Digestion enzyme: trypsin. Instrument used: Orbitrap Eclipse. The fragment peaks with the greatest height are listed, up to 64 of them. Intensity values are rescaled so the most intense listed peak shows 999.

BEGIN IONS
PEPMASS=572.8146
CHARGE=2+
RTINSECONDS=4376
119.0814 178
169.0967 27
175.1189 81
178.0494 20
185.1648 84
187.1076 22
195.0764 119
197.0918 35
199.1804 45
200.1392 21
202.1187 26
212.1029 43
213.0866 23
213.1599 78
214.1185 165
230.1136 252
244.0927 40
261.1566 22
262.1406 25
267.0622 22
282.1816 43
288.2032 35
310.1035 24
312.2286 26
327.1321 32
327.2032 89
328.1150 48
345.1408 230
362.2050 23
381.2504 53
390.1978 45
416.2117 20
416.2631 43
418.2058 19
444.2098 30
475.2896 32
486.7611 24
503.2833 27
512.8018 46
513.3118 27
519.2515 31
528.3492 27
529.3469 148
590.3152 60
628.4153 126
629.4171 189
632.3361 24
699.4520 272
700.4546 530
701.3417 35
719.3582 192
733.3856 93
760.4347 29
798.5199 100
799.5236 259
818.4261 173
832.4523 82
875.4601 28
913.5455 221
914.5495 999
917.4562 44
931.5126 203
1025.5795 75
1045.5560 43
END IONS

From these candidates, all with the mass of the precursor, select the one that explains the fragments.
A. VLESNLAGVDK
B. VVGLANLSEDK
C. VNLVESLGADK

C; VNLVESLGADK. Count of matched b and y ions: 3 for A, 2 for B and 10 for C.

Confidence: 0.99
Annotated peaks: 197.09 is b2-17, 214.12 is b2, 262.14 is y2, 327.20 is b3, 390.20 is y4, 503.28 is y5, 590.32 is y6, 701.34 is y7-18, 719.36 is y7, 818.43 is y8, 931.51 is y9, 1045.56 is y10
Probably co-isolated: TQDVAVLQLR (2+), giving 175.12 is y1, 230.11 is b2, 288.20 is y2, 345.14 is b3, 416.26 is y3, 444.21 is b4, 529.35 is y4, 628.42 is y5, 699.45 is y6, 798.52 is y7, 913.55 is y8